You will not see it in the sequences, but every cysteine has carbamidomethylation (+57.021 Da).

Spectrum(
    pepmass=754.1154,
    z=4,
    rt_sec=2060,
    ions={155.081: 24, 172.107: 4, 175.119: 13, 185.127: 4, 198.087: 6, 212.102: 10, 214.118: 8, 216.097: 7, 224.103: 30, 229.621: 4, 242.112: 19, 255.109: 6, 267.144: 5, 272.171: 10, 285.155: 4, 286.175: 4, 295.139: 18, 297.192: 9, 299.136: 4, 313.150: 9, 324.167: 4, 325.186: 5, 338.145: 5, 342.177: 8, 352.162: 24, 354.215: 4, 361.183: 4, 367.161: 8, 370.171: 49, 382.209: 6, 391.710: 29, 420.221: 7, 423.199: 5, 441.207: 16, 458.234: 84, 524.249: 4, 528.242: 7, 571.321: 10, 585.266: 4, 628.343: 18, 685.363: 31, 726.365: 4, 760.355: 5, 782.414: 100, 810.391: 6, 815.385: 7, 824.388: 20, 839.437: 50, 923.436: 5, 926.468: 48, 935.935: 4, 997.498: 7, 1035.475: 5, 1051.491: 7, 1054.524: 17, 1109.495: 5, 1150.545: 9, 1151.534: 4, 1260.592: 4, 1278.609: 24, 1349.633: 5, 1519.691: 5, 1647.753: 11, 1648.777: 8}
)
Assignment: GPSGAPGPDGNKGEAGAVGAPGSAGASGPGGLPGER 0.99
Mods: none | Elemental formula: C124H197N41O47 | Calculated mass: 3012.4286 Da | Mass error: +1.3 ppm | Share of listed intensity explained: 83% | Organism: Mus musculus | Order taken from the database: G1-P2, P6-G7, P8-K12, G13-V18, G19-A20, P21-A24, G34-E35
Marked peaks: {"155.081": "b2+", "175.119": "y1+", "198.087": "internal SGA-H2O", "212.102": "internal GPG", "214.118": "a3+", "216.097": "internal SGA", "224.103": "b3-H2O+", "229.621": "y4++", "242.112": "b3+", "285.155": "internal GAVG", "299.136": "b4+", "313.150": "internal PSGA", "325.186": "internal VGAP", "342.177": "a5+", "352.162": "b5-H2O+", "361.183": "y3+", "367.161": "internal PGPD", "370.171": "b5+", "391.710": "y8++", "420.221": "y9++", "441.207": "y4-NH3+", "458.234": "y4+", "524.249": "b7+", "571.321": "y5+", "628.343": "y6+", "685.363": "y7+", "760.355": "b18++", "782.414": "y8+", "815.385": "b20-H2O++", "824.388": "b20++", "839.437": "y9+", "926.468": "y10+", "935.935": "b23-H2O++", "997.498": "y11+", "1035.475": "b12+", "1054.524": "y12+", "1278.609": "b32++", "1519.691": "b18+", "1647.753": "b20+"}

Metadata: The sample comes from Mus musculus. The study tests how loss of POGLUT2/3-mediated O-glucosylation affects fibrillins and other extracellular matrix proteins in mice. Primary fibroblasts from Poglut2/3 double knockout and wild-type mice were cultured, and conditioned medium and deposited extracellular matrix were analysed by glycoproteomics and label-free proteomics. Enzyme: trypsin. Precursors were fragmented using HCD; instrument: Q Exactive.